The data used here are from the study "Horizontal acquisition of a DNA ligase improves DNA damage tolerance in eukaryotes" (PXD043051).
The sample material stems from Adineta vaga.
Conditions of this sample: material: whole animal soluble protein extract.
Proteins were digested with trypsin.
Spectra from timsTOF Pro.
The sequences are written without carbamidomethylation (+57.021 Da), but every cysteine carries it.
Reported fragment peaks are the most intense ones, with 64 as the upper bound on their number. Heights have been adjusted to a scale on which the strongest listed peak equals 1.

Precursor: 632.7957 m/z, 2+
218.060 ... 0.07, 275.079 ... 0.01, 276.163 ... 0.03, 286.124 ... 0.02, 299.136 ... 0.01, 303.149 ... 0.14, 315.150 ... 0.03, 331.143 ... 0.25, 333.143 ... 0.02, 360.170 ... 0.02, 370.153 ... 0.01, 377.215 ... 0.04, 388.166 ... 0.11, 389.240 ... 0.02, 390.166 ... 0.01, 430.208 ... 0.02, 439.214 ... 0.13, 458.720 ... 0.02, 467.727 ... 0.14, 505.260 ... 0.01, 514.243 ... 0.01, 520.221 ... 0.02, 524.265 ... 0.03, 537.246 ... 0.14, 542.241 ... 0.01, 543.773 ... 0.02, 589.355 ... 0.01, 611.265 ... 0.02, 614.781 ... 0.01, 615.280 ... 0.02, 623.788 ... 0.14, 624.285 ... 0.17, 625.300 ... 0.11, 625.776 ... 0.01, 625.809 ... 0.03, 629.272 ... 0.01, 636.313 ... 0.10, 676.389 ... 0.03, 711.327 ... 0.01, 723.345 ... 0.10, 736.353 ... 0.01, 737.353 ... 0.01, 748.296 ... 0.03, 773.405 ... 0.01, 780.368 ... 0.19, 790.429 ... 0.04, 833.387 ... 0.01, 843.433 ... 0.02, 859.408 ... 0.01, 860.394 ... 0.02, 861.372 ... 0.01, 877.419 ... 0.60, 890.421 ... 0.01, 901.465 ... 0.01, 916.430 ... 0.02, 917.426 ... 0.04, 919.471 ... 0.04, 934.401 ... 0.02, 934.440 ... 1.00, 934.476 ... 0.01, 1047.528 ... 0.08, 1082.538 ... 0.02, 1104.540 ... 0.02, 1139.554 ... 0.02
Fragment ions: 934.440 -> y9, 877.419 -> y8, 331.143 -> b3, 780.368 -> y7, 624.285 -> precursor-NH3 2+, 537.246 -> y4, 303.149 -> a3, 467.727 -> y9 2+, 623.788 -> precursor-H2O 2+, 439.214 -> y8 2+, 388.166 -> b4, 636.313 -> y5, 723.345 -> y6, 1047.528 -> y10, 218.060 -> b2, 917.426 -> y9-NH3, 377.215 -> y3, 276.163 -> y2, 524.265 -> y10 2+, 1104.540 -> y11, 430.208 -> y8-H2O 2+, 916.430 -> y9-H2O, 458.720 -> y9-H2O 2+, 860.394 -> y8-NH3, 543.773 -> y11-H2O 2+, 360.170 -> a4, 611.265 -> b7-H2O, 520.221 -> y4-NH3, 299.136 -> int(GPGS), 859.408 -> y8-H2O, 629.272 -> b7, 370.153 -> b4-H2O, 514.243 -> a6, 542.241 -> b6
Sequences that fit:
1. CGIGPGSVCTTR: very strong
Cleavages seen: 10 of 11
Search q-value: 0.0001